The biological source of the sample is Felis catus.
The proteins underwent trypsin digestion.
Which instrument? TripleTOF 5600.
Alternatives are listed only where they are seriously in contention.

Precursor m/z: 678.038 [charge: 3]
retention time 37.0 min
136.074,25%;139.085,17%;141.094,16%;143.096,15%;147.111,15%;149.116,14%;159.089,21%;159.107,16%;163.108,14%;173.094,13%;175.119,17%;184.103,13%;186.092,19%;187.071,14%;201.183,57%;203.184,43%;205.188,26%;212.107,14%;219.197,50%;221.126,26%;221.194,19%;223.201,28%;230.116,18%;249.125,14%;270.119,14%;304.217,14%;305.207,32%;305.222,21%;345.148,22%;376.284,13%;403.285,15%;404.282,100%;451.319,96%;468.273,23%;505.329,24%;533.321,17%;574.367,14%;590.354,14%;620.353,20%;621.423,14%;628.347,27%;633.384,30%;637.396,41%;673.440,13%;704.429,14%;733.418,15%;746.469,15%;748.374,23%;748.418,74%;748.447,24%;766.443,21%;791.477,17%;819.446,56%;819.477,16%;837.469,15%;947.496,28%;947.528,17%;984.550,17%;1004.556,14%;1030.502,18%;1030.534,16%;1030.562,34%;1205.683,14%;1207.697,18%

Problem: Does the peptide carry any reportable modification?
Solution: Yes, it has an iTRAQ 8-plex tag on the N-terminus and an iTRAQ 8-plex tag on K12.

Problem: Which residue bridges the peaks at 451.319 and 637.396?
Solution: The gap equals 186.077 and corresponds to tryptophan (W), which has a residue mass of 186.079.

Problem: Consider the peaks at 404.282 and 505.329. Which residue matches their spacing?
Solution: The spacing comes out at 101.047. That corresponds to threonine (T), residue mass 101.048.

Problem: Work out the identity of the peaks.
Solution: 404.282 (b1), 451.319 (y1), 748.418 (b4), 819.446 (b5), 637.396 (y2), 633.384 (b3), 947.496 (b6), 505.329 (b2), 766.443 (y3), 984.550 (y5), 1030.534 (b7-H2O), 819.477 (y4-H2O), 837.469 (y4), 376.284 (a1)

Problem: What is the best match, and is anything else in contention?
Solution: [+304.2054]-VTQDAQTFAEWK[+304.2054]
Chance of being right: 0.99
Also possible: nothing close

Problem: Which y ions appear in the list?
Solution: y1, y2, y3, y4 and y5.

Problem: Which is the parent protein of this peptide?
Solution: Alpha-galactosidase (NAGA, A0ABI7ZHI5), residues 138 to 149.